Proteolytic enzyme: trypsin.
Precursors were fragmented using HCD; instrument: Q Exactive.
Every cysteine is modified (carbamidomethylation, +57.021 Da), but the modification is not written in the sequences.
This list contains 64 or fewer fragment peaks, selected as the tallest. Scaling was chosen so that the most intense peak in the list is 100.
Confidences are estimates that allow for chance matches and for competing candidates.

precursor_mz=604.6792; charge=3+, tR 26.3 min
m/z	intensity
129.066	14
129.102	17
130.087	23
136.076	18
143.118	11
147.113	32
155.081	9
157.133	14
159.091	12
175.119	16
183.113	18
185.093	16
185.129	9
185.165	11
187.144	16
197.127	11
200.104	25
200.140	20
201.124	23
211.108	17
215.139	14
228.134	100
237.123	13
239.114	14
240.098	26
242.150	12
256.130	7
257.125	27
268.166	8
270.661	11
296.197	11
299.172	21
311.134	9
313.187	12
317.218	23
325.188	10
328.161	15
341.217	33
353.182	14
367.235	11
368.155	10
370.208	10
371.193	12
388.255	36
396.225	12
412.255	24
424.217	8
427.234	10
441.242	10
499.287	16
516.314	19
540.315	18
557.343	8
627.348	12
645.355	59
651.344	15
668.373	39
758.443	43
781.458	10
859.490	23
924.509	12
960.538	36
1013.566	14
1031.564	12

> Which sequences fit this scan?
INLAQQLATTLEQAGIK
Conf.: confident

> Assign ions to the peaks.
AG internal 129.07 | y1-H2O 129.10 | y1-NH3 130.09 | y1 147.11 | LA-CO internal 157.13 | LA internal 185.13 | TL-CO internal 187.14 | TL-H2O internal 197.13 | AQ internal 200.10 | a2 200.14 | b2-NH3 211.11 | TL internal 215.14 | b2 228.13 | QL internal 242.15 | QQ internal 257.13 | NLA internal 299.17 | LAQ internal 313.19 | y3 317.22 | AQQ internal 328.16 | b3 341.22 | LEQ-H2O internal 353.18 | QQL internal 370.21 | LEQ internal 371.19 | y4 388.26 | b4 412.26 | y5-NH3 499.29 | y5 516.31 | b5 540.32 | y6-H2O 627.35 | y6 645.36 | b6-NH3 651.34 | b6 668.37 | y7 758.44 | b7 781.46 | y8 859.49 | y9 960.54 | y10-H2O 1013.57 | y10 1031.56

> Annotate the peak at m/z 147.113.
The annotation at m/z 147.113 is y1, which stands for the last residue (K), charge 1+.